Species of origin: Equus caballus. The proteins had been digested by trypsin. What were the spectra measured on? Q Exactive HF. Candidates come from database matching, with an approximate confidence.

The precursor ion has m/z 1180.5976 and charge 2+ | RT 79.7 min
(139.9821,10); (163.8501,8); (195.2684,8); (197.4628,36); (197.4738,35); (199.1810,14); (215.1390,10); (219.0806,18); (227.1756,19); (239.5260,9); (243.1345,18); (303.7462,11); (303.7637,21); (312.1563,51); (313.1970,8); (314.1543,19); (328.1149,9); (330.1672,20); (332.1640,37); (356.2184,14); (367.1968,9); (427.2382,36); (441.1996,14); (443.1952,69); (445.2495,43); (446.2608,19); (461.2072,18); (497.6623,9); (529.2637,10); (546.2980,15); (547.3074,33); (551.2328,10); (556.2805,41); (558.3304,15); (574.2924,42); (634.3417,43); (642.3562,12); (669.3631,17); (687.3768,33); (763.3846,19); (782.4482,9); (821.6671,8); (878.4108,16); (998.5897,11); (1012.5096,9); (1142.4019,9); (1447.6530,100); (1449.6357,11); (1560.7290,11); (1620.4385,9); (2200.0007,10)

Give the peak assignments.
446.26 = y4+; 547.31 = y5+; 634.34 = y6+; 763.38 = y7+; 878.41 = y8+; 1447.65 = y13+; 1560.73 = y14+; 243.13 = b2+; 330.17 = b3+; 461.21 = b4+; 574.29 = b5+; 687.38 = b6+; 312.16 = b3-H2O+; 443.20 = b4-H2O+; 556.28 = b5-H2O+; 669.36 = b6-H2O+; 782.45 = b7-H2O+; 215.14 = a2+; 546.30 = a5+; 199.18 = int. II-CO; 219.08 = int. SM; 227.18 = int. II; 314.15 = int. LSM-H2O; 328.11 = int. PDD; 332.16 = int. LSM; 441.20 = int. LPDD; 445.25 = int. LSMI

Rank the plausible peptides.
ELSMIILLPDDIEDESTGLEK, probability 0.99

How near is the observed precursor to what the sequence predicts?
From the calculated m/z, 1180.5931, an error of +3.8 ppm follows.

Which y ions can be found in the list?
y4, y5, y6, y7, y8, y13 and y14.

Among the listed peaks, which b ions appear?
b2, b3, b4, b5 and b6.

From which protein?
Leukocyte elastase inhibitor (SERPINB1, P05619), residues 225 to 245; it is shared, with other genes numbering 1.